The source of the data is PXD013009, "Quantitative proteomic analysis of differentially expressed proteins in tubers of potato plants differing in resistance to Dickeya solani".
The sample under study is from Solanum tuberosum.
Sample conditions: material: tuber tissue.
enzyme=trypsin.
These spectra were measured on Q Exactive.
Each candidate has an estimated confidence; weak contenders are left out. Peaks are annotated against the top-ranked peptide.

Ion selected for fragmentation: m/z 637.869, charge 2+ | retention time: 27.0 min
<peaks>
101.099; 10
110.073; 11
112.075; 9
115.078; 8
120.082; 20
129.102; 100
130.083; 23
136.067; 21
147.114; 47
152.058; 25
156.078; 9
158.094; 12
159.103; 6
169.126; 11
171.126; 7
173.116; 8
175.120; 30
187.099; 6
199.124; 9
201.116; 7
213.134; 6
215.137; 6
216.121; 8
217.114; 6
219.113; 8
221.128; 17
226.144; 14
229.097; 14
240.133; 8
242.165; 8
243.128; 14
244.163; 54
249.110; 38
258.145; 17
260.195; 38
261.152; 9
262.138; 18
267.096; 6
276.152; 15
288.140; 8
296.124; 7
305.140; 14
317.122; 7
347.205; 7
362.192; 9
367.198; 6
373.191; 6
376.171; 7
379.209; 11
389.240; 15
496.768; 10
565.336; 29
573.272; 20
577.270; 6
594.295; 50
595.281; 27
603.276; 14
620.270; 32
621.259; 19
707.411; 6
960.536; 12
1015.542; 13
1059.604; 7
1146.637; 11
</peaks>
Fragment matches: 147.114 = y1 +K | 260.195 = y2 +L | 960.536 = y9 | 1059.604 = y10 +V | 1146.637 = y11 +S | 1015.542 = b10 | 129.102 = y1-H2O
Putative peptide: KSVGSLKEADLK (0.90)
Modified residues: none
Chemical formula: C55H99N15O19
Calculated monoisotopic mass: 1273.7242 Da
Backbone bonds with an ion: 5 of 11
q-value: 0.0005